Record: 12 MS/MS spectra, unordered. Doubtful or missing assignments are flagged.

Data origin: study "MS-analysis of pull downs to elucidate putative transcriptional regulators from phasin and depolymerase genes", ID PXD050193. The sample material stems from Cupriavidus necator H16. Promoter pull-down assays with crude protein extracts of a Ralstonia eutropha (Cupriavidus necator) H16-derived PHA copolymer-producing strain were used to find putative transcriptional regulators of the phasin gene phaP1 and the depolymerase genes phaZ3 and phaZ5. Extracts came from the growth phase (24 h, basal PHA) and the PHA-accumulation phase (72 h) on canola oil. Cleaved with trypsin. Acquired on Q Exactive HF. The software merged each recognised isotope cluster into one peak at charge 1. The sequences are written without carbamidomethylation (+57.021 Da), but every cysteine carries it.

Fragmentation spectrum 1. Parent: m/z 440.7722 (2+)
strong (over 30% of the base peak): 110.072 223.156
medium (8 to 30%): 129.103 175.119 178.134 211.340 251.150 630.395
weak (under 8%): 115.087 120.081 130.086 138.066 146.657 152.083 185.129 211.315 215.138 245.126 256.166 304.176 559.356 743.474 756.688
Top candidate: HLALALSR, probability 85% / anything else, probability 15%
Peak identities:
- 110.072: imm. H
- 223.156: a2
- 630.395: y6
- 251.150: b2
- 175.119: y1
- 743.474: y7
- 304.176: b3-H2O
- 256.166: internal ALA
- 559.356: y5
- 245.126: y2-NH3
- 185.129: internal LA

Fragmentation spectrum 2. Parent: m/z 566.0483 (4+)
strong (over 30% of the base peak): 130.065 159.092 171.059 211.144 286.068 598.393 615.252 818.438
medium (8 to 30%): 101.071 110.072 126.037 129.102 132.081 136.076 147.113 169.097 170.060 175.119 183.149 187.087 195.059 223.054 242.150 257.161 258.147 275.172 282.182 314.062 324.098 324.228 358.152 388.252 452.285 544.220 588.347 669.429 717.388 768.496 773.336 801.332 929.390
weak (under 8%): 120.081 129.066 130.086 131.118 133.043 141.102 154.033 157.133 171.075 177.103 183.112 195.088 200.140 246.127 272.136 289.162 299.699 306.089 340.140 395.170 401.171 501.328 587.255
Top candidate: unknown

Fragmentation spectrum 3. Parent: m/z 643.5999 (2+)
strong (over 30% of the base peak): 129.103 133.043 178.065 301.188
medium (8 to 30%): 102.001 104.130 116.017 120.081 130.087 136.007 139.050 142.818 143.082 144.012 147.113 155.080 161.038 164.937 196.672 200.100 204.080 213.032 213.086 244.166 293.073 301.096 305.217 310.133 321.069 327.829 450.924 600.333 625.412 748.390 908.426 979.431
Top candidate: no reliable match

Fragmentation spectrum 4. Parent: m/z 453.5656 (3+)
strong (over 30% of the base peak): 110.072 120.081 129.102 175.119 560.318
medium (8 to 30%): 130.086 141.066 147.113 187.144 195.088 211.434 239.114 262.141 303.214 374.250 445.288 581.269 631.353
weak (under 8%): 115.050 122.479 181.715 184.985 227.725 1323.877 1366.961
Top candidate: ITHGGDFADAAKR, probability 99%
Peak identities:
- 110.072: imm. H
- 120.081: imm. F
- 560.318: y5
- 175.119: y1
- 445.288: y4
- 374.250: y3
- 187.144: a2
- 631.353: y6
- 195.088: internal HG
- 303.214: y2
- 581.269: b6
- 239.114: internal TH
- 115.050: internal GG

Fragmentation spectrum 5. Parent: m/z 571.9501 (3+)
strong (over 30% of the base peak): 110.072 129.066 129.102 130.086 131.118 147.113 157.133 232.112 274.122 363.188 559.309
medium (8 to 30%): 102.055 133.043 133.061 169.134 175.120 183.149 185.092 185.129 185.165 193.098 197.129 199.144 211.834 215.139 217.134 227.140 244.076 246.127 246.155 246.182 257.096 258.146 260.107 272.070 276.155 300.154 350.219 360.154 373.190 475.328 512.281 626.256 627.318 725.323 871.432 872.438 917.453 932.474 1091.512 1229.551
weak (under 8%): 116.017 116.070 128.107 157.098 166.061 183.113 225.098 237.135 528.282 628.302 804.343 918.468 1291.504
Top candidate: not identified

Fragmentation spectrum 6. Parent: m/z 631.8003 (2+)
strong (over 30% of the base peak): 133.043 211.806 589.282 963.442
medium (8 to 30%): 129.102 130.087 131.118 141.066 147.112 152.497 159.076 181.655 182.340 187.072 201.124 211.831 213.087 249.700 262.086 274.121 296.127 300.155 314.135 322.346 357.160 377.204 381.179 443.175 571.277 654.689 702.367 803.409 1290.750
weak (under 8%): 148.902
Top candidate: unassigned

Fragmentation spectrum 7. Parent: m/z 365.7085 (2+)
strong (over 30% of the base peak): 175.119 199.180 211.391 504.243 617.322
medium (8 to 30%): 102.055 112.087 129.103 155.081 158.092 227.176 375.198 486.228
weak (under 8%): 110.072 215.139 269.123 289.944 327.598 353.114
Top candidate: LLDAGNK, probability 55% / anything else, probability 45%
Peak identities:
- 504.243: y5
- 199.180: a2
- 617.322: y6
- 486.228: y5-H2O
- 129.103: y1-H2O
- 227.176: b2

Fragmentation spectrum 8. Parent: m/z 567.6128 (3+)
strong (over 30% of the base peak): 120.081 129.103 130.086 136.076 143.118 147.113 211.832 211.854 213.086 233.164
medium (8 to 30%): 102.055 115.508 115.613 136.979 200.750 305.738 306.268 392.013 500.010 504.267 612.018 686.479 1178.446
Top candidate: no peptide assigned

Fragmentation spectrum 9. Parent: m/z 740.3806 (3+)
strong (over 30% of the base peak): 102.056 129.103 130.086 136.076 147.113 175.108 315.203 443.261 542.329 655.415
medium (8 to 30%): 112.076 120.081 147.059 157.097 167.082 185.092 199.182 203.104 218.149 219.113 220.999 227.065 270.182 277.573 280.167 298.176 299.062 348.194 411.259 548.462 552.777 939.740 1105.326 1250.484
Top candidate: no peptide assigned

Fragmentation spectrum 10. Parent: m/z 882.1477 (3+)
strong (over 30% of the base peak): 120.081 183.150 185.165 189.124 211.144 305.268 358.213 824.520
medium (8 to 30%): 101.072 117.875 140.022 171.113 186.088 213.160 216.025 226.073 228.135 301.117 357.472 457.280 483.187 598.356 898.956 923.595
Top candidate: unknown

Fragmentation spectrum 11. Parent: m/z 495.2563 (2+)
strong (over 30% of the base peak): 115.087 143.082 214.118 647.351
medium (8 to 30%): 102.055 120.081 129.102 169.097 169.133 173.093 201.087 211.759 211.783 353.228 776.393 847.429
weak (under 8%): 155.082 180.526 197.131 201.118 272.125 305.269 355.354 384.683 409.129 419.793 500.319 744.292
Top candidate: AAAEPVRFE, probability 70% / anything else, probability 30%
Peak identities:
- 143.082: b2
- 115.087: a2
- 647.351: y5
- 214.118: b3
- 201.087: internal AE
- 102.055: imm. E
- 173.093: internal AE-CO
- 847.429: y7
- 120.081: imm. F
- 353.228: internal PVR
- 776.393: y6
- 272.125: internal AAE

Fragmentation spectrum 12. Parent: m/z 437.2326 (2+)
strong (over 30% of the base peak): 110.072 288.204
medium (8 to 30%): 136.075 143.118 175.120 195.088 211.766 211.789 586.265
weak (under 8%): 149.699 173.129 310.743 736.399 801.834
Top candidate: HGIYDIR, probability 80% / anything else, probability 20%
Peak identities:
- 110.072: imm. H
- 288.204: y2
- 195.088: b2
- 175.120: y1
- 136.075: imm. Y
- 586.265: b5
- 736.399: y6